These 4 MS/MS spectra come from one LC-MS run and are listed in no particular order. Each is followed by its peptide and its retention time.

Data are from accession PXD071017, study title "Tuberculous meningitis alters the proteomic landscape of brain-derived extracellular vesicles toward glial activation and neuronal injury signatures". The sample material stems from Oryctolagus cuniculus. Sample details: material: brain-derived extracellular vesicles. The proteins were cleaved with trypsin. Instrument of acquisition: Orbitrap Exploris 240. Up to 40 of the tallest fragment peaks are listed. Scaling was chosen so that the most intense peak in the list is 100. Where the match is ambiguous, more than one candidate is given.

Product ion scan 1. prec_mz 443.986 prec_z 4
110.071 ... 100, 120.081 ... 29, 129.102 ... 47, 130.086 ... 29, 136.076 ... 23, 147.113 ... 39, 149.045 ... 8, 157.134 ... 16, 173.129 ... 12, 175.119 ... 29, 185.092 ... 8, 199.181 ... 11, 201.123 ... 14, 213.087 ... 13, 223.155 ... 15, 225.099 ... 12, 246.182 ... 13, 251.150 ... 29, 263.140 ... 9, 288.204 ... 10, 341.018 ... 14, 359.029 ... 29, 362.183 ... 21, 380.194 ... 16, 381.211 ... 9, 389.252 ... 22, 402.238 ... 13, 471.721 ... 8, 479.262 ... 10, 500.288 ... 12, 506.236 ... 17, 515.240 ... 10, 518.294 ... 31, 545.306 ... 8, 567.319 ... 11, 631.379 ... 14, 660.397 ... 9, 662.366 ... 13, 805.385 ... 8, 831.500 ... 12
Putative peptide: HLEVNPDHSIIETLR
Estimated confidence: high, 99%
Assignments: [(110.07, "Imm-H"), (173.13, "SI-CO internal"), (175.12, "y1"), (185.09, "PD-CO internal"), (201.12, "SI internal"), (213.09, "PD internal"), (223.16, "a2"), (225.10, "HS internal"), (251.15, "b2"), (288.20, "y2"), (362.18, "b3-H2O"), (380.19, "b3"), (389.25, "y3"), (471.72, "b8^2+"), (479.26, "b4"), (500.29, "y4-H2O"), (506.24, "b9-H2O^2+"), (515.24, "b9^2+"), (518.29, "y4"), (631.38, "y5"), (805.39, "b7"), (831.50, "y7")]
Eluted at 44.2 min

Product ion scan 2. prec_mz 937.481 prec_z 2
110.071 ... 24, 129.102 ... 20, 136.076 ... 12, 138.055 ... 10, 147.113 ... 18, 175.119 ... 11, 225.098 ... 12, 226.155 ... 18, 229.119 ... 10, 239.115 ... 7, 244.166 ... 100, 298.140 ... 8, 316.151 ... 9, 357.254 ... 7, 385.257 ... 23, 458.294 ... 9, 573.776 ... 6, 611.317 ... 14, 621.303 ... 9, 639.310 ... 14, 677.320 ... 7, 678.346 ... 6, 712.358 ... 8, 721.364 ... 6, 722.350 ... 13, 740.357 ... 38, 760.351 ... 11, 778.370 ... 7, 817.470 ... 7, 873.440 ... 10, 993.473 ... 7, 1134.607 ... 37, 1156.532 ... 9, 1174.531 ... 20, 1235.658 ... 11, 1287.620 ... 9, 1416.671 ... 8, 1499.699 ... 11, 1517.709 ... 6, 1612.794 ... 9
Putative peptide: LDSVSHTPSSYIETLPK
Estimated confidence: high, 99%
Assignments: [(110.07, "Imm-H"), (129.10, "y1-H2O"), (136.08, "Imm-Y"), (147.11, "y1"), (225.10, "SH internal"), (226.16, "y2-H2O"), (229.12, "b2"), (239.12, "HT internal"), (244.17, "y2"), (298.14, "b3-H2O"), (316.15, "b3"), (357.25, "y3"), (458.29, "y4"), (611.32, "a6"), (621.30, "b6-H2O"), (639.31, "b6"), (678.35, "y12-NH3^2+"), (712.36, "a7"), (721.36, "y13-H2O^2+"), (722.35, "b7-H2O"), (740.36, "b7"), (993.47, "b10-H2O"), (1134.61, "y10"), (1156.53, "b11-H2O"), (1174.53, "b11"), (1235.66, "y11"), (1287.62, "b12"), (1416.67, "b13"), (1499.70, "b14-H2O"), (1517.71, "b14"), (1612.79, "b15-H2O")]
Eluted at 46.1 min

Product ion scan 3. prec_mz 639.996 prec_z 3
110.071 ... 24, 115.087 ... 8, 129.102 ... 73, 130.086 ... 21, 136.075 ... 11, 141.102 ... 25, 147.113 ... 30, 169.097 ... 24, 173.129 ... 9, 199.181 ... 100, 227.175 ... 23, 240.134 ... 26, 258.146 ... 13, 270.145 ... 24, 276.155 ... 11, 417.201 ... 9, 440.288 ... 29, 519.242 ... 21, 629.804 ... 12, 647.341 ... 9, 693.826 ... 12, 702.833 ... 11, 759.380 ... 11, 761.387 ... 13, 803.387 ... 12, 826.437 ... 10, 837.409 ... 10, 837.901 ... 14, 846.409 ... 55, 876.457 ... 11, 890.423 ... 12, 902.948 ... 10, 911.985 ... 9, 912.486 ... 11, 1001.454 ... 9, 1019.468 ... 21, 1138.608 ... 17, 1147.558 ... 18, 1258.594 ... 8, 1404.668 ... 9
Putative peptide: IISSIEQKEENKGGEEK
Estimated confidence: high, 99%
Assignments: [(129.10, "y1-H2O"), (130.09, "y1-NH3"), (147.11, "y1"), (199.18, "a2"), (227.18, "b2"), (258.15, "y2-H2O"), (276.16, "y2"), (417.20, "SSIE internal"), (519.24, "y5"), (629.80, "y11-NH3^2+"), (647.34, "y6"), (693.83, "y12-H2O^2+"), (702.83, "y12^2+"), (759.38, "y13^2+"), (761.39, "y7"), (837.41, "y15-H2O^2+"), (837.90, "y15-NH3^2+"), (846.41, "y15^2+"), (890.42, "y8"), (902.95, "y16^2+"), (1001.45, "y9-H2O"), (1019.47, "y9"), (1147.56, "y10"), (1258.59, "y11-NH3"), (1404.67, "y12")]
Eluted at 24.2 min

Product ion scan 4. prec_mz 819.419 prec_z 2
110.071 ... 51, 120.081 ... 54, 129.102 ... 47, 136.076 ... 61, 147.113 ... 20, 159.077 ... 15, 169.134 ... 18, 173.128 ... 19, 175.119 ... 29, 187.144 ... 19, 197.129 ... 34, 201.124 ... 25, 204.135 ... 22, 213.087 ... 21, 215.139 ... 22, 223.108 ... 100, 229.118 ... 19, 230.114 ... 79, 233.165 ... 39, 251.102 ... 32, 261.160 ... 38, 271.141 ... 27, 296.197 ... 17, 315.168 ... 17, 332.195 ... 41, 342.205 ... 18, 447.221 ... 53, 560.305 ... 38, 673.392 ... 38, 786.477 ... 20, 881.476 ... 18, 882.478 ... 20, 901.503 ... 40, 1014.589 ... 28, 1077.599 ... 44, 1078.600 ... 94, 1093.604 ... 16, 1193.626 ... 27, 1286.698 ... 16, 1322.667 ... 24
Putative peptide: SYTGSQLDILIDQGK
Estimated confidence: high, 99%
Assignments: [(129.10, "y1-H2O"), (136.08, "Imm-Y"), (147.11, "y1"), (204.14, "y2"), (223.11, "a2"), (251.10, "b2"), (315.17, "y3-NH3"), (332.20, "y3"), (342.21, "LDI internal"), (447.22, "y4"), (560.31, "y5"), (673.39, "y6"), (786.48, "y7"), (901.50, "y8"), (1014.59, "y9"), (1286.70, "y12")]
Eluted at 56.9 min